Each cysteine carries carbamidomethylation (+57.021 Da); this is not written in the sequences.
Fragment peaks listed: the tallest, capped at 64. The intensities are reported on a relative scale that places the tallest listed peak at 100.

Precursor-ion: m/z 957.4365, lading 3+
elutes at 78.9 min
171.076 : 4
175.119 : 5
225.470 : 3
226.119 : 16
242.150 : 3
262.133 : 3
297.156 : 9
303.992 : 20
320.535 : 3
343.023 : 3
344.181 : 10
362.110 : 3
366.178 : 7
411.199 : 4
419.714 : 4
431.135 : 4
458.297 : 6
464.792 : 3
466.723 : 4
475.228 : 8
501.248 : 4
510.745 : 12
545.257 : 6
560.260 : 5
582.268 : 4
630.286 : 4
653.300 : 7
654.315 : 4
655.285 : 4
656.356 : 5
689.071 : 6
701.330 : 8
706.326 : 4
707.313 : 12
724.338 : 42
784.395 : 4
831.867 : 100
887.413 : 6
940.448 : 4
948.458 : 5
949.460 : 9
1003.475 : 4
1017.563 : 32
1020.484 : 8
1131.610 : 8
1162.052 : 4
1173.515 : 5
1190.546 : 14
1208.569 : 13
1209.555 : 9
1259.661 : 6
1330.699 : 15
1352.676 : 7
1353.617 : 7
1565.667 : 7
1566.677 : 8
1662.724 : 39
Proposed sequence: QSHAASAAPQASTPPDYTMAWAEYYR (prob. 99%)
Formula: C127H180N34O41S
Theoretical neutral mass: 2869.2766 Da
Precursor error: +3.9 ppm
Bonds covered: 15 of 25
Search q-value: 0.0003
Source protein: FUBP3 protein (FUBP3, A6QP83)
Position in protein: 527-552
Organism: Bos taurus
Stretches of unproven order: Q1-S6, S12-T13, P15-D16, T18-A20
Annotation: 175.119 y1 | 226.119 PQ internal | 297.156 APQ internal | 411.199 b9^2 | 466.723 b10-NH3^2 | 475.228 b10^2 | 501.248 y3 | 510.745 b11^2 | 545.257 b12-H2O^2 | 582.268 b6 | 630.286 y4 | 653.300 b7 | 701.330 y5 | 706.326 b8-H2O | 707.313 b8-NH3 | 724.338 b8 | 831.867 y13^2 | 887.413 y6 | 940.448 y7-H2O | 949.460 b10 | 1003.475 b11-NH3 | 1020.484 b11 | 1173.515 y9-NH3 | 1190.546 y9 | 1208.569 b13 | 1353.617 y10 | 1565.667 y12 | 1566.677 y12+i | 1662.724 y13

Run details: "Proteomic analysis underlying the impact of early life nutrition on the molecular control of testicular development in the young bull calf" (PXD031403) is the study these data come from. Organism(s): Bos taurus. Conditions of this sample: material: testes parenchyma. Proteins were proteolysed with trypsin. Fragment spectra were generated by HCD and measured on Q Exactive.